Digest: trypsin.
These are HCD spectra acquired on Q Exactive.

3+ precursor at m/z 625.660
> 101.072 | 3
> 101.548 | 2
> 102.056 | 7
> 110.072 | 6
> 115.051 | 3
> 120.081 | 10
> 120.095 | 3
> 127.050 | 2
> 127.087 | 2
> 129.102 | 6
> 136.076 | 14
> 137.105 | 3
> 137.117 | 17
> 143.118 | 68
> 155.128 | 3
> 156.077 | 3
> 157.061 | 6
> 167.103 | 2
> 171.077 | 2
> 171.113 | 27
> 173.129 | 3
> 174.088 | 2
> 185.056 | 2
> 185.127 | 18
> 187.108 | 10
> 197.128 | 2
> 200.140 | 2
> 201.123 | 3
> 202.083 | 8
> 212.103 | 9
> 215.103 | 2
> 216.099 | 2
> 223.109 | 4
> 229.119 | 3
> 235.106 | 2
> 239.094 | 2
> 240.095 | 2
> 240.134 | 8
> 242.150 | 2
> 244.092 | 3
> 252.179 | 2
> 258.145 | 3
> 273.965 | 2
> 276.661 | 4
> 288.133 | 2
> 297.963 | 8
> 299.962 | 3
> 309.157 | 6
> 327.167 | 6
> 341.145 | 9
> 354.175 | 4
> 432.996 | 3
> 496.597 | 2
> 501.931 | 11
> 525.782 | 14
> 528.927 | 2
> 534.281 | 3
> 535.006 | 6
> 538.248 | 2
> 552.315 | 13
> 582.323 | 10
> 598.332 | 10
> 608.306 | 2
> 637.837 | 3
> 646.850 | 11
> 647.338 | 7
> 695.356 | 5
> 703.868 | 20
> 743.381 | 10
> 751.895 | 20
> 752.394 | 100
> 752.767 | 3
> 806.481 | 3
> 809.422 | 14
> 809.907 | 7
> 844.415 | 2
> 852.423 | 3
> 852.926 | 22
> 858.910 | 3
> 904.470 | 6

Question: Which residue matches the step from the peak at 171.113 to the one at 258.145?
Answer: The spacing of 87.032 matches serine (S), whose residue mass is 87.032.

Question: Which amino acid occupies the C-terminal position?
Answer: The residue is arginine (R).

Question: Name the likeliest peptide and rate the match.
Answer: GLSNPNELQAAIDSNR(+10)R(+10), probability 99%

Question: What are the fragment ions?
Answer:
- y1+, 185.127
- y4+, 552.315
- y4++, 276.661
- y9++, 525.782
- y10++, 582.323
- y11++, 646.850
- y12++, 703.868
- y13++, 752.394
- y14++, 809.422
- y15++, 852.926
- b2+, 171.113
- b3+, 258.145
- y11-H2O++, 637.837
- y12-NH3++, 695.356
- y13-H2O++, 743.381
- y15-NH3++, 844.415
- b3-H2O+, 240.134
- b4-H2O+, 354.175
- a2+, 143.118
- int LS-CO, 173.129
- int SN-CO, 174.088
- int LS, 201.123
- int SN, 202.083
- int NP, 212.103
- int NE-CO, 216.099
- int ID, 229.119
- int LQ, 242.150
- int NE, 244.092
- int PNE, 341.145
- immonium Q, 101.072
- immonium E, 102.056